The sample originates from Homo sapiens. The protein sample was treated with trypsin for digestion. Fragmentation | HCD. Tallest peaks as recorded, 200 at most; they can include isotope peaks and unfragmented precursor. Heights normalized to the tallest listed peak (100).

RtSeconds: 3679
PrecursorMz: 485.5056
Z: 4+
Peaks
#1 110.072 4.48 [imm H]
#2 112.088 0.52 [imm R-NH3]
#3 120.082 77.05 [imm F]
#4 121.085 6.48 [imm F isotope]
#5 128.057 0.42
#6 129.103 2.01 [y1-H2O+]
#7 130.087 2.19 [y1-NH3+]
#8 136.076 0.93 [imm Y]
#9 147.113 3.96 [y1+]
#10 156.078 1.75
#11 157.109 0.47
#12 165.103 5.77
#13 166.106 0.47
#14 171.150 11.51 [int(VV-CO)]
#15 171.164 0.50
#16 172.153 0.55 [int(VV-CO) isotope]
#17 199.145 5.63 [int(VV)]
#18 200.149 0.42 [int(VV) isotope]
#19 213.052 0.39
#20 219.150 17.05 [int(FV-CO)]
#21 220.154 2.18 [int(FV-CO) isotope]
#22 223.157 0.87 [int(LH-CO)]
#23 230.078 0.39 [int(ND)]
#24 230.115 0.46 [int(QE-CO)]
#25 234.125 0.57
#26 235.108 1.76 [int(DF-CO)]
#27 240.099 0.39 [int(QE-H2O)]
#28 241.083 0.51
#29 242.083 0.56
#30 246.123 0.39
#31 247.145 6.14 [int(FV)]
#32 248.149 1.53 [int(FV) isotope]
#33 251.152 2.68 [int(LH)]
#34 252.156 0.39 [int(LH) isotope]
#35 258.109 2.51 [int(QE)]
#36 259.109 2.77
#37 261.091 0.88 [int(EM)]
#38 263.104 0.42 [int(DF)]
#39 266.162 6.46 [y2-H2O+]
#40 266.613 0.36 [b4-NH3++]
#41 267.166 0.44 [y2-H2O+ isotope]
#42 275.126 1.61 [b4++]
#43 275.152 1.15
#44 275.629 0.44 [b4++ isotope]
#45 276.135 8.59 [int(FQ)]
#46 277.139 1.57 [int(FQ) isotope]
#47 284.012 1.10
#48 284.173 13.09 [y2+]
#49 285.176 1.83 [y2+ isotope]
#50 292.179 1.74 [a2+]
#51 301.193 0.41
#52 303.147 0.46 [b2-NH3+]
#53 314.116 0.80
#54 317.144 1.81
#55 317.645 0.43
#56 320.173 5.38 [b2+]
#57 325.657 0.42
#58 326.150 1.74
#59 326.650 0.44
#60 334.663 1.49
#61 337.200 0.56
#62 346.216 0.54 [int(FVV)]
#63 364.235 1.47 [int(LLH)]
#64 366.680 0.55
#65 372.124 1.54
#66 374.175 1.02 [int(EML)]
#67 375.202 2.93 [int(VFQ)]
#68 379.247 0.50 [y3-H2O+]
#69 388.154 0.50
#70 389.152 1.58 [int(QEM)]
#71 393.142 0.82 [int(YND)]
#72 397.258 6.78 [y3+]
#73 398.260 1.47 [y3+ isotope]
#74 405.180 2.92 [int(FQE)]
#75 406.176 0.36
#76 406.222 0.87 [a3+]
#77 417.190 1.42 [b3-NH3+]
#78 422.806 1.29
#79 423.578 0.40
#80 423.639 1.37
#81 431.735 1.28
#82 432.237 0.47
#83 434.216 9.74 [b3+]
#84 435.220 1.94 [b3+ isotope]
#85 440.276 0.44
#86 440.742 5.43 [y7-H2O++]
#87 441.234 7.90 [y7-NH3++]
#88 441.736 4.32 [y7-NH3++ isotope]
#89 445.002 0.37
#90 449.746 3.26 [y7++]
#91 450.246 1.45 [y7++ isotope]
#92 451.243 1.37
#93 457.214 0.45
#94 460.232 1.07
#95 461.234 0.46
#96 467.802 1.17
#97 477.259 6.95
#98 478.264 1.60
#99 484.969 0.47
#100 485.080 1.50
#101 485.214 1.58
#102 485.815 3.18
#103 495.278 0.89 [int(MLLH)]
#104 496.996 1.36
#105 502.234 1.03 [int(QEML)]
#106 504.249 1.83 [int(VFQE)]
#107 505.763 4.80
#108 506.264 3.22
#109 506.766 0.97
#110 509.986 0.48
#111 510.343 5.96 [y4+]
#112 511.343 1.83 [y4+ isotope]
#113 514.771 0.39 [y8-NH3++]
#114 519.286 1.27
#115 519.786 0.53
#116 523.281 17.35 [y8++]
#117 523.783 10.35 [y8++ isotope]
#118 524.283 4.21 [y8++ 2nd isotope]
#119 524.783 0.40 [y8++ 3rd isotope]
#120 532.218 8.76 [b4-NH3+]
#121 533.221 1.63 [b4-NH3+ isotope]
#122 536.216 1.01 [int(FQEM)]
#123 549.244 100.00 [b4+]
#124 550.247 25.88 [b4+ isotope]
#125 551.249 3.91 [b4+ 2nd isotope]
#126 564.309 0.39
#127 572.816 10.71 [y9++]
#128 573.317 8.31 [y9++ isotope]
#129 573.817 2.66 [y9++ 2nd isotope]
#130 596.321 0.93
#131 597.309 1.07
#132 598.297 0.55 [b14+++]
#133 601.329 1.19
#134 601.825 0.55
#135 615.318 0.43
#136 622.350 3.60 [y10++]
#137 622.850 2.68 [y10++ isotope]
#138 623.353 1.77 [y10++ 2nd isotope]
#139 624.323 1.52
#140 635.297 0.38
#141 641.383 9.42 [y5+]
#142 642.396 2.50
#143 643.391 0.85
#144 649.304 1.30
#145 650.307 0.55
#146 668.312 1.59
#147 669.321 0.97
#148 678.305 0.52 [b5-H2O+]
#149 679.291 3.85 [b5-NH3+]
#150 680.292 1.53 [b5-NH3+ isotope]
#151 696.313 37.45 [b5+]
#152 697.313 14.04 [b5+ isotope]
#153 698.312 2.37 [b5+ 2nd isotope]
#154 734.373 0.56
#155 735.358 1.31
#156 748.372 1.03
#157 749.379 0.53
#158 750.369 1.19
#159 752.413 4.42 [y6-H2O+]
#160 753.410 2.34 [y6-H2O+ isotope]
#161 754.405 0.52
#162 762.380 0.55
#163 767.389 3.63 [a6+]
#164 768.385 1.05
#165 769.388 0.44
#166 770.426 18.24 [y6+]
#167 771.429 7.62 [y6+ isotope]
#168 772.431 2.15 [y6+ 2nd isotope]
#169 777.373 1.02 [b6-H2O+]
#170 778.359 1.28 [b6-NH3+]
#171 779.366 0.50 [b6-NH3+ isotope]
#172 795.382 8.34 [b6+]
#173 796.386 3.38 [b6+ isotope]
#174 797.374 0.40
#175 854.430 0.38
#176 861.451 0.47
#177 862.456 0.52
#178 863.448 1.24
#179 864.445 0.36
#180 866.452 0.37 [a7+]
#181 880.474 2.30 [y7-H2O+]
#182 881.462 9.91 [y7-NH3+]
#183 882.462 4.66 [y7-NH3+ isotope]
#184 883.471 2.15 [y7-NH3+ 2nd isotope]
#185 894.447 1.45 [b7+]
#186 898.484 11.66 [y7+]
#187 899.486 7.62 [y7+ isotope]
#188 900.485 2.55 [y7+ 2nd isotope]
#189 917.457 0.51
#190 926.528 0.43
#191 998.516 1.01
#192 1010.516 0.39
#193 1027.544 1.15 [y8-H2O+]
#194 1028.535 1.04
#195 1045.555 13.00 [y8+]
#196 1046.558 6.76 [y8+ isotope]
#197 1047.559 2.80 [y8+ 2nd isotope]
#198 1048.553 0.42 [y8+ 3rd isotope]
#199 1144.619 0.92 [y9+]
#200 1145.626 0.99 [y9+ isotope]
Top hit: RYNDFVVFQEMLLHK
Confidence in the match: firm
Molecular formula: C90H135N23O23S | Monoisotopic mass: 1937.9822 Da | Precursor mass error: +5.7 ppm | Bond coverage: 13 of 14 | Source protein: Sorting nexin-8 (SNX8, Q9Y5X2)